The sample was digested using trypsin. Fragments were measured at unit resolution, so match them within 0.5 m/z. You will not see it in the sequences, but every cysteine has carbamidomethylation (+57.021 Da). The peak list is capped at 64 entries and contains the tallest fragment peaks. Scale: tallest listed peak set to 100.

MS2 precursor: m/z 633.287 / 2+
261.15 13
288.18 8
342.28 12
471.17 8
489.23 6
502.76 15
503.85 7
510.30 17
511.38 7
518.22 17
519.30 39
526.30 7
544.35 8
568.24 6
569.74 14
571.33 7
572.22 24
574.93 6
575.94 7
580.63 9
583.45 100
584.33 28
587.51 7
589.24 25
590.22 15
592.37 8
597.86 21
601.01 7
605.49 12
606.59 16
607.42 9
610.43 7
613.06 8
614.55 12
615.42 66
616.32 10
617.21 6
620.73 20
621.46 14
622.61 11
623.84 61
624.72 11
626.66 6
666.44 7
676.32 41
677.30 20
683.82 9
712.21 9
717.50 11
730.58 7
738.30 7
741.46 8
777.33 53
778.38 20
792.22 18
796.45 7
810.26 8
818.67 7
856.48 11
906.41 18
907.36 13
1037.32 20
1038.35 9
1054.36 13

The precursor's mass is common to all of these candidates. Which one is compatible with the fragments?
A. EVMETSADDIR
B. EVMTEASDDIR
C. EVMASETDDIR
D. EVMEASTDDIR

Best fit: A
b and y ions with a match: 10 for A, 8 for B, 5 for C and 7 for D.

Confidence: 99%
Peak labels: 288.18 y2, 471.17 b4-H2O, 489.23 b4, 518.22 y4, 519.30 y9++, 571.33 y5-H2O, 572.22 b5-H2O or y5-NH3, 589.24 y5, 623.84 precursor-H2O++, 676.32 y6, 777.33 y7, 778.38 y7 13C, 906.41 y8, 907.36 y8 13C, 1037.32 y9, 1038.35 y9 13C